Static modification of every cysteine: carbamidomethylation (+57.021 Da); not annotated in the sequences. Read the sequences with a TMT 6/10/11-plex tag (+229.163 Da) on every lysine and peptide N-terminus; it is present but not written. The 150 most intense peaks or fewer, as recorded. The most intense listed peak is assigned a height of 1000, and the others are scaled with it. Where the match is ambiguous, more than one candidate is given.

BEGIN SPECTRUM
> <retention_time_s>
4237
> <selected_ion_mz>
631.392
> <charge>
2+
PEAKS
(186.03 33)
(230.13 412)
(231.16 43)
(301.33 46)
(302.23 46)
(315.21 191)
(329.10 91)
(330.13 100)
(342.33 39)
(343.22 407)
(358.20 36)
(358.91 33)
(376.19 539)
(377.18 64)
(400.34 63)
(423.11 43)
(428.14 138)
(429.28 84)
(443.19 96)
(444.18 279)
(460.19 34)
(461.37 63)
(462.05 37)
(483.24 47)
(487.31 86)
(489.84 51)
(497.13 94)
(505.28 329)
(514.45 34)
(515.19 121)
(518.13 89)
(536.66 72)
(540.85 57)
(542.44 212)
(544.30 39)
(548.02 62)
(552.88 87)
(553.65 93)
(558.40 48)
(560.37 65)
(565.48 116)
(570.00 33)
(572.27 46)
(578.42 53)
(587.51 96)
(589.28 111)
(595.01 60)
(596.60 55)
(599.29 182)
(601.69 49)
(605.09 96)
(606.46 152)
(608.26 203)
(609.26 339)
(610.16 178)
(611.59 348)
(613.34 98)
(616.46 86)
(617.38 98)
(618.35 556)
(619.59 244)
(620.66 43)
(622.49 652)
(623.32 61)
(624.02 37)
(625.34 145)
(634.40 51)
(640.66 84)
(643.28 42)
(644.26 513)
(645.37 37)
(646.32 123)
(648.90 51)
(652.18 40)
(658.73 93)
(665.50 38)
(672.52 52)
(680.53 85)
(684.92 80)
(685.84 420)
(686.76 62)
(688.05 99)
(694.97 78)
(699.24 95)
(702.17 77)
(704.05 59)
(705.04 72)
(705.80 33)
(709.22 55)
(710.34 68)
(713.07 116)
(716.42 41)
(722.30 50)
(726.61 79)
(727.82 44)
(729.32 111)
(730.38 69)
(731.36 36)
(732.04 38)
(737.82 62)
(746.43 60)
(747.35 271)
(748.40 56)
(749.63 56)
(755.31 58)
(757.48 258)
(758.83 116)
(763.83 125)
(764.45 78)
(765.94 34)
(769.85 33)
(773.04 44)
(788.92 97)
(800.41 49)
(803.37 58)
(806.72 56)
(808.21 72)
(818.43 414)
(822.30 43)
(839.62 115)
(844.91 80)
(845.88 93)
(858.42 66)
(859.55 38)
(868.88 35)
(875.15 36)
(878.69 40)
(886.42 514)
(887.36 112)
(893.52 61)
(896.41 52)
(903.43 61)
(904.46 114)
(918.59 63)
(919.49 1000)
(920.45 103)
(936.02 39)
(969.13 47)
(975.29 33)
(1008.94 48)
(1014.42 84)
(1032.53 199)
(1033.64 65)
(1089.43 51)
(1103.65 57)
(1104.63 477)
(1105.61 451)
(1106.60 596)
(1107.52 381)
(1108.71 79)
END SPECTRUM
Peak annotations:
376.19 → y1
505.28 → y2
618.35 → y3
747.35 → y4
818.43 → y5
919.49 → y6
343.22 → b1
444.18 → b2
515.19 → b3
644.26 → b4
757.48 → b5
886.42 → b6
358.20 → y1-H2O
800.41 → y5-H2O
315.21 → a1
487.31 → a3 or y2-H2O
622.49 → prec-H2O++
377.18 → y1 iso1
645.37 → b4 iso1
748.40 → y4 iso1
887.36 → b6 iso1
920.45 → y6 iso1
Proposed sequence: LTAEIEK (probable, 95%)
Residues the ladder does not order: none

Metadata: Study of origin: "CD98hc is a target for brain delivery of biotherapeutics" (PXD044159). Taxon: Homo sapiens. Protease: trypsin. Acquisition: CID on Orbitrap Fusion. Expect fragment mass errors of up to 0.5 m/z.